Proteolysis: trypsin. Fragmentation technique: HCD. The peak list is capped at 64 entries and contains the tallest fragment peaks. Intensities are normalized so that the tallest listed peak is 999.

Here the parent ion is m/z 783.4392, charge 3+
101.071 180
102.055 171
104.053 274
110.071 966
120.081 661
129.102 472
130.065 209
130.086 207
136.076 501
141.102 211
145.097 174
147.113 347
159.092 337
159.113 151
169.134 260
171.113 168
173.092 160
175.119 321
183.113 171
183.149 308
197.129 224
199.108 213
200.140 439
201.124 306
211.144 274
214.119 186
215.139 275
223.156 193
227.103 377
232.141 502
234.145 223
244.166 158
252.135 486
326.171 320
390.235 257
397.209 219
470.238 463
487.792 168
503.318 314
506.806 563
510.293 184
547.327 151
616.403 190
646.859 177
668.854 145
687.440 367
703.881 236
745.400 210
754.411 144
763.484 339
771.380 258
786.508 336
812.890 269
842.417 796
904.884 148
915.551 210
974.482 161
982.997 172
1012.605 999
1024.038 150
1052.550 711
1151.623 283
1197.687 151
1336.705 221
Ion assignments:
| m/z | ion |
|---|---|
| 1012.605 | y10 |
| 110.071 | imm(H) |
| 842.417 | b9 |
| 1052.550 | b11 |
| 120.081 | imm(F) |
| 506.806 | y10 2+ |
| 129.102 | y1-H2O |
| 470.238 | b10 2+ |
| 200.140 | a3 |
| 227.103 | int PE |
| 687.440 | y7 |
| 147.113 | y1 |
| 786.508 | y8 |
| 326.171 | int PEV |
| 503.318 | y5 |
| 183.149 | int PI-CO |
| 1151.623 | b12 |
| 211.144 | int PI |
| 771.380 | b8 |
| 390.235 | y4 |
| 234.145 | y2 |
| 1336.705 | b14 |
| 397.209 | int APEV |
| 199.108 | int PE-CO |
| 915.551 | y9 |
| 130.086 | y1-NH3 |
| 616.403 | y6 |
| 214.119 | int VN |
| 510.293 | int PEVAI |
| 102.055 | imm(E) |
| 171.113 | int GL |
| 1197.687 | y12 |
| 668.854 | b14 2+ |
Top hit: GGLGTTHFAPIVNAPEVAILGVSK [confident, 99%]
Modified residues: none
Elemental formula: C107H174N28O31
Precursor mass error: +2.5 ppm
Explained intensity: 62%
Bond coverage: 14 of 23
Precursor neutral mass: 2347.296 Da
Specificity: one end was not made by the enzyme